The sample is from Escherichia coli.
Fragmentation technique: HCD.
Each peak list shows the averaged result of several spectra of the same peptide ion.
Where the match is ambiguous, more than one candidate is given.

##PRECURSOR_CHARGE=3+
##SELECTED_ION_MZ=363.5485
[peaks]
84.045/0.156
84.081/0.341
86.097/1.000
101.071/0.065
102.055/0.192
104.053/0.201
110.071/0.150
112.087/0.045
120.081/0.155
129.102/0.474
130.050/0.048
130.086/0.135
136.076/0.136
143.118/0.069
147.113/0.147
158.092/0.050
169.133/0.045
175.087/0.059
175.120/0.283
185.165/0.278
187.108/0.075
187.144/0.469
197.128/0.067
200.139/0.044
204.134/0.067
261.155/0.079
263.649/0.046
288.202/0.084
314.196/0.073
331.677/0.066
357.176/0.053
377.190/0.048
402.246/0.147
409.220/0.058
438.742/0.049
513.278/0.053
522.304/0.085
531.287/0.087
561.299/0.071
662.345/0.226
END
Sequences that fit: {"VITLTGKDGGK": "99%"}
Elemental formula: C47H85N13O16
Intensity explained: 50%
Protein: Phosphoheptose isomerase (gmhA, P63224)
Protein positions: 141-151
Protein's organism: Escherichia coli
Peak labels: {"imm. K-NH3": 84.081, "imm. L/I": 86.097, "y(1)-H2O+": 129.102, "y(1)-NH3+": 130.086, "y(1)+": 147.113, "a(2)+": 185.165, "y(2)-NH3+": 187.108, "y(2)+": 204.134, "y(3)+": 261.155, "y(7)++": 331.677, "y(9)++": 438.742, "y(6)+": 561.299, "y(7)+": 662.345}